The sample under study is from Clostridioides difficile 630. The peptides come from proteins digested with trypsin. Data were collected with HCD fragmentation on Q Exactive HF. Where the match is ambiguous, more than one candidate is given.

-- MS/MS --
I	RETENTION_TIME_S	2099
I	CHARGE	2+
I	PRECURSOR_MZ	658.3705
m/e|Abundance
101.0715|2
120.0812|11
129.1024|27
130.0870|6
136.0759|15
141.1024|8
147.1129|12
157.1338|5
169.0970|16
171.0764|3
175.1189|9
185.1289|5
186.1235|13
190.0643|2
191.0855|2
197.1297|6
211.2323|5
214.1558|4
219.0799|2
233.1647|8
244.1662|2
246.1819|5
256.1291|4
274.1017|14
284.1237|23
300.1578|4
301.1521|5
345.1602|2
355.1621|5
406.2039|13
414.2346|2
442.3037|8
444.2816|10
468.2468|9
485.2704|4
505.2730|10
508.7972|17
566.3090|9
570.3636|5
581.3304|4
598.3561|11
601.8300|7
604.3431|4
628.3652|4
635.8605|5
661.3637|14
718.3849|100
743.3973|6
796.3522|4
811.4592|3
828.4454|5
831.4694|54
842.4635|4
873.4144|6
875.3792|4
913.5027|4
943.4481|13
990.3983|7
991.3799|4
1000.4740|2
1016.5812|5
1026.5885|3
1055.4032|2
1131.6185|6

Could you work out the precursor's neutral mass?
1314.726 Da, where the mass equals 2 times (m/z − 1.00728).

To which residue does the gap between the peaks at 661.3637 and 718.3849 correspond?
The residue matching the gap of 57.0212 is glycine (G), residue mass 57.0215.

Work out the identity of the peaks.
  157.1338 a2
  175.1189 y1
  185.1289 b2
  300.1578 b3
  301.1521 internal DK(+57.02)
  406.2039 y4
  414.2346 internal DK(+57.02)L
  468.2468 b4-NH3
  485.2704 b4
  505.2730 y5
  508.7972 y10++
  566.3090 y11++
  570.3636 a5
  581.3304 b5-NH3
  598.3561 b5
  601.8300 y12++
  604.3431 y6
  661.3637 y7
  718.3849 y8
  811.4592 b8
  831.4694 y9
  1016.5812 y10
  1131.6185 y11

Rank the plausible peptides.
{"LADK(+57.02)LGGVVGSSR": "fairly high"}

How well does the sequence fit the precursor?
The deviation from the calculated m/z of 658.3701 is +0.7 ppm.

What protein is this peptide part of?
Alpha-subunit of electron transfer flavoprotein (etfA1, Q188I8), residues 240 to 252.

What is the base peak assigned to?
m/z 718.3849 is due to y8, that is, the last 8 residues (GGVVGSSR), charge 1+.